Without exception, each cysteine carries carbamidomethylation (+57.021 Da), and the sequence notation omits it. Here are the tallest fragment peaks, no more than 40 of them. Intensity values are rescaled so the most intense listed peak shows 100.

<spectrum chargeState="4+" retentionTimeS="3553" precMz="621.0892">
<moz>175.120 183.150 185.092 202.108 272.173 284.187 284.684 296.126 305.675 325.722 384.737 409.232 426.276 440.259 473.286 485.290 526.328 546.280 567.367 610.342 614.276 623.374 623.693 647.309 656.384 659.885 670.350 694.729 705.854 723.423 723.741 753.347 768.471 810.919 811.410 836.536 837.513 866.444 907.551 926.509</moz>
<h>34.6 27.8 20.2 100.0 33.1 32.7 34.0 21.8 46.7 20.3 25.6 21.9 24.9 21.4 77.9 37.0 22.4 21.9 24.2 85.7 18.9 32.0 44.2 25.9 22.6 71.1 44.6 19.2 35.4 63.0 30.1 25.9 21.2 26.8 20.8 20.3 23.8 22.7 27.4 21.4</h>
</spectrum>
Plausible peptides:
1) (pyro)-QTTSNVGHLNKPSVQALIHGLQR, probability 90%
PTMs: cyclisation to pyroglutamate on the N-terminus
Molecular formula: C107H177N35O33
Matched intensity: 43%
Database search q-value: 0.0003
Organism: Ectocarpus siliculosus
Measured neutral mass: 2480.328 Da
Order not shown by the fragments: Q1-N5, G7-K11, P12-Q15, A16-L17, G20-Q22
Ions assigned:
175.120	y1
185.092	a2
296.126	b3-H2O
305.675	y5²⁺
426.276	int QALI
440.259	y12³⁺
473.286	y4
610.342	y5
614.276	b6
656.384	y18³⁺
659.885	y12²⁺
670.350	b19³⁺
723.423	y6
907.551	y8

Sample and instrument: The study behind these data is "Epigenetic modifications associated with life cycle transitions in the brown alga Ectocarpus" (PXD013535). Sampled organism(s): Ectocarpus siliculosus. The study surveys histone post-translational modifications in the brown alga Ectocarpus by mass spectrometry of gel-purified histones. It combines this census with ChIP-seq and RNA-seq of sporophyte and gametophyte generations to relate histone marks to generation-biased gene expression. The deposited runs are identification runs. Recorded for this sample: strain: Ec32; material: histones from isolated nuclei; extract: acid-extracted histones, SDS-PAGE gel band, protease digest. The digestion used trypsin. Mass spectrometer: Q Exactive HF-X. Fragmentation method: HCD.